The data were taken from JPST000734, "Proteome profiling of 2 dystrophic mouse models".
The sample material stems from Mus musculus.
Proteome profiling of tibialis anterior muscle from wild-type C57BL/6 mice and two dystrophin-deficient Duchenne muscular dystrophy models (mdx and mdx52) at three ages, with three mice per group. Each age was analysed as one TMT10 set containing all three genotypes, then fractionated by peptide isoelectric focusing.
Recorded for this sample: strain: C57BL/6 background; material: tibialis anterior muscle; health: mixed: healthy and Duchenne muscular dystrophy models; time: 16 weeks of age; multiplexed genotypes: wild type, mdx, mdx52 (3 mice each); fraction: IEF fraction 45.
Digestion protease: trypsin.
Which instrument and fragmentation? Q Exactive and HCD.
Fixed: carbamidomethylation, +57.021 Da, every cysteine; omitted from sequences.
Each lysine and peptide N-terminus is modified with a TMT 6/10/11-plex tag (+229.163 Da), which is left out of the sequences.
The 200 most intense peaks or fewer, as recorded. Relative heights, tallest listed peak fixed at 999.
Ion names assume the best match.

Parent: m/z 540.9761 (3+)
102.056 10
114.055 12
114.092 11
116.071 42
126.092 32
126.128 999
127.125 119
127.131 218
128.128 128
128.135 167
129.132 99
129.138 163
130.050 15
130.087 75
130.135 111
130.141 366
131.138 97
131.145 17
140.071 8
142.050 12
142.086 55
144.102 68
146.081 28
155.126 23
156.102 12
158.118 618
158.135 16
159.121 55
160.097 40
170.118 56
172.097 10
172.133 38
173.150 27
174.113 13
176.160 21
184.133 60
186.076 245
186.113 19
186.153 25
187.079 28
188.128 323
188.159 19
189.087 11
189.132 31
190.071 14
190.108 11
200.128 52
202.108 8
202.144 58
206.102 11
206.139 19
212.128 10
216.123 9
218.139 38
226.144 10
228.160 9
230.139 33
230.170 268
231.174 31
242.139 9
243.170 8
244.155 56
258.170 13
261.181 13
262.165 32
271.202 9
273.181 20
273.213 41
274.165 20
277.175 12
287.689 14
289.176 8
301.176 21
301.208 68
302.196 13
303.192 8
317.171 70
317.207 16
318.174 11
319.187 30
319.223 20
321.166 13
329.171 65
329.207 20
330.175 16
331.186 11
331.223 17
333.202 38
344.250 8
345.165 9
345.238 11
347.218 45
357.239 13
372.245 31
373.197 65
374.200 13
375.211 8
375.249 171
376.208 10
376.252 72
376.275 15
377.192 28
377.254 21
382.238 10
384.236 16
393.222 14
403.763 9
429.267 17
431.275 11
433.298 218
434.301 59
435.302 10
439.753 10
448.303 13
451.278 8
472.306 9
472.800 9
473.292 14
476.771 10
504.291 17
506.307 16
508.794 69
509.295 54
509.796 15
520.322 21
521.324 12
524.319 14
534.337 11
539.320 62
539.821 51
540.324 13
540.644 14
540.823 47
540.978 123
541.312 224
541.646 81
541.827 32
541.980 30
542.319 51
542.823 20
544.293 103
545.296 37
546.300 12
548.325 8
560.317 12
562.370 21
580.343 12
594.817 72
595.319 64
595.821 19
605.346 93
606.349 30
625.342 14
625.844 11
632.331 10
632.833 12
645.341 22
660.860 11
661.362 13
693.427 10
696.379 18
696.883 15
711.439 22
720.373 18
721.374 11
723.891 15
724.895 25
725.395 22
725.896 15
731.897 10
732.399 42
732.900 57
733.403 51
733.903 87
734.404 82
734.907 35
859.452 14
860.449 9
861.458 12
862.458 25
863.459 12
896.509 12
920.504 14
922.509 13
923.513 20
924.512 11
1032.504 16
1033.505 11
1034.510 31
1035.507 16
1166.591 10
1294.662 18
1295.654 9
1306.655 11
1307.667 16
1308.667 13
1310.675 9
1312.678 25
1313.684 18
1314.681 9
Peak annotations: y1 +K (376.275); y2 +G (433.298); y3 +D (548.325); y4 +G (605.346); y5 +D (720.373); y6²⁺ +K (539.320); y8²⁺ +GD (625.342); y9²⁺ +A (660.860); b1 +A (301.208); b2 +A (372.245); b3 +G (429.267); b4 +D (544.293); b5²⁺ +K (451.278); b6²⁺ +D (508.794); b8²⁺ +GD (594.817); a1 (273.213); a2 (344.250); p³⁺ (540.978); tag ion (230.170); reporter (126.128); reporter (127.125); reporter (127.131); reporter (128.128); reporter (128.135); reporter (129.132); reporter (129.138); reporter (130.135); reporter (130.141); reporter (131.138); reporter (131.145); tag ion M+1 (231.174); y2 M+1 (434.301); y2 M+2 (435.302); b6²⁺ M+1 (509.295); b6²⁺ M+2 (509.796); y6²⁺ M+1 (539.821); y6²⁺ M+2 (540.324); p³⁺ M+1 (541.312); p³⁺ M+2 (541.646); p³⁺ M+3 (541.980); b4 M+1 (545.296); b4 M+2 (546.300); b8²⁺ M+1 (595.319); b8²⁺ M+2 (595.821); y4 M+1 (606.349); y8²⁺ M+1 (625.844); y9²⁺ M+1 (661.362); y5 M+1 (721.374)
Peptide: AAGDKDGDGK
Confidence in the match: almost certain
Molecular formula: C60[13C]12H120N15[15N]3O23 | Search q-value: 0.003 | Observed mass: 1619.906 Da | Peptide ends: one end was not made by the enzyme